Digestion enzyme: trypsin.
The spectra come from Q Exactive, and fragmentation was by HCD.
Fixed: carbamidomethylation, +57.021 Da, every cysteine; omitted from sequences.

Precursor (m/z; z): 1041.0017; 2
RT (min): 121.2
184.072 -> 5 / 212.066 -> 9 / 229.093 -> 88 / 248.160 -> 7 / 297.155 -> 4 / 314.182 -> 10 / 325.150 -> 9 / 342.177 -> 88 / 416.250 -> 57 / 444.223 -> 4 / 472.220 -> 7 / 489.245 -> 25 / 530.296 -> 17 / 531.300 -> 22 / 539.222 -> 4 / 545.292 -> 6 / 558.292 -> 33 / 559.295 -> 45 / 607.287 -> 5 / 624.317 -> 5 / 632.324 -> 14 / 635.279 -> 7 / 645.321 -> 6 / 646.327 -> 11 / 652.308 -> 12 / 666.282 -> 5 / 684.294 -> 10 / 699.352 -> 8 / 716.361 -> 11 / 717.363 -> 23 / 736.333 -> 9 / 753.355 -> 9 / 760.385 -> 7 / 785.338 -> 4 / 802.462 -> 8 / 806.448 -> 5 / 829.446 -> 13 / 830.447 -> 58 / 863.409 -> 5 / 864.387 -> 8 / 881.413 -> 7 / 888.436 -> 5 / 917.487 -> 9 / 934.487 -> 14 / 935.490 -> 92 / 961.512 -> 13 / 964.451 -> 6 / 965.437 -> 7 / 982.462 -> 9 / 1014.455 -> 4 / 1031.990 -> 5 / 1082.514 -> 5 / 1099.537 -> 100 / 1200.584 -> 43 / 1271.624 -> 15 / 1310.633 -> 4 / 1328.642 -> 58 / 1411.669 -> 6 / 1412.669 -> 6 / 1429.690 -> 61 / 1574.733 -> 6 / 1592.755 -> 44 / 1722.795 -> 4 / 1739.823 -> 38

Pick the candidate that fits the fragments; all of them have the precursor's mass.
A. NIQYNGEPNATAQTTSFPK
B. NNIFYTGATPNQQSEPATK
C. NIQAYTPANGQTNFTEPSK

Candidate B. The matched b and y ions number 1 for A, 20 for B and 1 for C.

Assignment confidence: confident
What each peak is: b2-NH3 at 212.066, b2 at 229.093, y2 at 248.160, a3 at 314.182, b3-NH3 at 325.150, b3 at 342.177, y4 at 416.250, b4-NH3 at 472.220, b4 at 489.245, y5 at 545.292, a5 at 624.317, y6 at 632.324, b5-NH3 at 635.279, b5 at 652.308, internal PNQQSE at 684.294, b6-NH3 at 736.333, b6 at 753.355, y7 at 760.385, b8-H2O at 863.409, b8-NH3 at 864.387, b8 at 881.413, y8 at 888.436, b9-H2O at 964.451, b9-NH3 at 965.437, b9 at 982.462, p-H2O(2+) at 1031.990, y10-NH3 at 1082.514, y10 at 1099.537, y11 at 1200.584, y12 at 1271.624, y13-H2O at 1310.633, y13 at 1328.642, y14-H2O at 1411.669, y14-NH3 at 1412.669, y14 at 1429.690, y15-H2O at 1574.733, y15 at 1592.755, y16-NH3 at 1722.795, y16 at 1739.823